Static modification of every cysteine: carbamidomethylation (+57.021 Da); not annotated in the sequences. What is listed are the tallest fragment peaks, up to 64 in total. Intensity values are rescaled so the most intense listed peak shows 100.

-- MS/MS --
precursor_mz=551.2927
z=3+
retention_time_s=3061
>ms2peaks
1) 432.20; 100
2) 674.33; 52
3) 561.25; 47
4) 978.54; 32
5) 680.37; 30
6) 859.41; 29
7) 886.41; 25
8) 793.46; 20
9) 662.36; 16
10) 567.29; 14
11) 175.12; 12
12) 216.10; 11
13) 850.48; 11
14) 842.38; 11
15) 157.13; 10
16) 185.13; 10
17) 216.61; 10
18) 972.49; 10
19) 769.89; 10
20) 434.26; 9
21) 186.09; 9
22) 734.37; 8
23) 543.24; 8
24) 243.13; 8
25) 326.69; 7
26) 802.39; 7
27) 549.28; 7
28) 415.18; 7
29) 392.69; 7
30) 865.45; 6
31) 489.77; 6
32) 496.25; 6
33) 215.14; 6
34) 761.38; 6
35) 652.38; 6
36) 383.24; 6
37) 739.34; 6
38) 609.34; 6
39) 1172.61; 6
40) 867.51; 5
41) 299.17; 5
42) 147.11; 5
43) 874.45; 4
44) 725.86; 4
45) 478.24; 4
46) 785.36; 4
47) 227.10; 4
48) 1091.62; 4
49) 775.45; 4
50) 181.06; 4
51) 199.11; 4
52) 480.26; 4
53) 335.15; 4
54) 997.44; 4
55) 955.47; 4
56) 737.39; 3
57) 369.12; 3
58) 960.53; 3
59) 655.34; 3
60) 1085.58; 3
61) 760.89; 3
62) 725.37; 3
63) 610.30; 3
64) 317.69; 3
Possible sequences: {"IATGHSIIGQLEPCR": "very strong"}
Calculated monoisotopic mass: 1650.8512 Da; Explained intensity: 83%; Neutral mass: 1650.856 Da
What each peak is: 175.12 (y1), 335.15 (y2), 432.20 (y3), 216.61 (y3^2), 561.25 (y4), 674.33 (y5), 802.39 (y6), 859.41 (y7), 972.49 (y8), 1085.58 (y9), 1172.61 (y10), 655.34 (y11^2), 734.37 (y13^2), 769.89 (y14^2), 185.13 (b2), 480.26 (b5), 567.29 (b6), 680.37 (b7), 793.46 (b8), 850.48 (b9), 978.54 (b10), 489.77 (b10^2), 1091.62 (b11), 415.18 (y3-17), 543.24 (y4-18), 785.36 (y6-17), 392.69 (y6-18^2), 842.38 (y7-17), 955.47 (y8-17), 478.24 (y8-17^2), 725.37 (y13-18^2), 725.86 (y13-17^2), 760.89 (y14-18^2), 761.38 (y14-17^2), 549.28 (b6-18), 662.36 (b7-18), 775.45 (b8-18), 960.53 (b10-18), 157.13 (a2), 652.38 (a7), 186.09 (internal GQ), 199.11 (internal EP-28), 215.14 (internal LE-28), 227.10 (internal EP), 243.13 (internal LE), 299.17 (internal IGQ)
Probably co-isolated: SQFENWYK [z=2] - 147.11 (y1), 216.10 (b2), 496.25 (y3), 610.30 (y4), 739.34 (y5), 886.41 (y6)

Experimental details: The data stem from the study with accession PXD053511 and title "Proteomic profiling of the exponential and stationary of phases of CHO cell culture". The biological material was derived from Cricetulus griseus. Sample conditions: strain: CHO-K1GS (non-antibody producing); material: cell pellet; medium: CD FortiCHO with 4 mM L-glutamine; treatment: cycloheximide before harvest; dose: 100 µg/ml for 5 min; time: 96 h (exponential phase). The digestion used trypsin. Recorded with HCD fragmentation (instrument: Orbitrap Eclipse).